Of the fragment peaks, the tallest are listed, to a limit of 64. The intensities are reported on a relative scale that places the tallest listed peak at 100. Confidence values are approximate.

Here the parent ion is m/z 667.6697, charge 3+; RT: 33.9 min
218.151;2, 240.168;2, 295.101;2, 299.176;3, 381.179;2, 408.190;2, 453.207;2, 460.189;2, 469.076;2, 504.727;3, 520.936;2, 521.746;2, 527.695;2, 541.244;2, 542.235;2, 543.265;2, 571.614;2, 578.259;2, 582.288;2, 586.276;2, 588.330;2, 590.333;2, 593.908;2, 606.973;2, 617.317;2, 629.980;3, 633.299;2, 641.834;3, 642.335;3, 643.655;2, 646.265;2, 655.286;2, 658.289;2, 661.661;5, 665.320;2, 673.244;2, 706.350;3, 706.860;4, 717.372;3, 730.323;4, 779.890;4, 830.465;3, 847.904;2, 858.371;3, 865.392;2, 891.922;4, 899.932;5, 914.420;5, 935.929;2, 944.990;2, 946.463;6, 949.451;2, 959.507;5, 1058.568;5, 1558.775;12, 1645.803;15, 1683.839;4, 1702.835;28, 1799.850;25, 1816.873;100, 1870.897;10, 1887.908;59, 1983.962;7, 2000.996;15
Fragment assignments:
mz,ion
218.15,y2 +AK
588.33,y5 +QEL
717.37,y6 +E
830.47,y7 +L
959.51,y8 +E
1058.57,y9 +V
641.83,y11 2+ +SH
706.35,y12 2+ +E
1558.78,y13 +F
779.89,y13 2+
1645.80,y14 +S
1702.84,y15 +G
1816.87,y16 +N
1887.91,y17 +A
299.18,b3 +IAN
521.75,b10 2+
586.28,b11 2+ +E
1799.85,y16-NH3
899.93,y16-H2O 2+
1870.90,y17-NH3
935.93,y17-NH3 2+
661.66,p-H2O 3+
2001.00,p
453.21,int. ESHV
642.34,y11 2+ isotope
Possible sequences:
1) IANGSFESHVELEQELAK (confidence 99%)
PTMs: none
Elemental formula: C87H137N23O31
Theoretical neutral mass: 1999.9851 Da
Mass error: +1.1 ppm
Matched intensity: 76%
Backbone bonds with an ion: 13 of 17
Protein match: Serine palmitoyltransferase (spt, A0A0H3C7E9)
Position in protein: 82-99
Organism: Caulobacter vibrioides
Observed mass: 1999.987 Da
Residues the ladder does not order: S8-H9, Q14-L16, A17-K18

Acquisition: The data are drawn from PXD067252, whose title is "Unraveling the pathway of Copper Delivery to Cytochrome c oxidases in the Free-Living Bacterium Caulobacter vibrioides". Organism(s): Caulobacter vibrioides NA1000. Sample conditions: strain: NA1000; material: whole cells. The digesting enzyme was trypsin. Acquired on timsTOF Pro.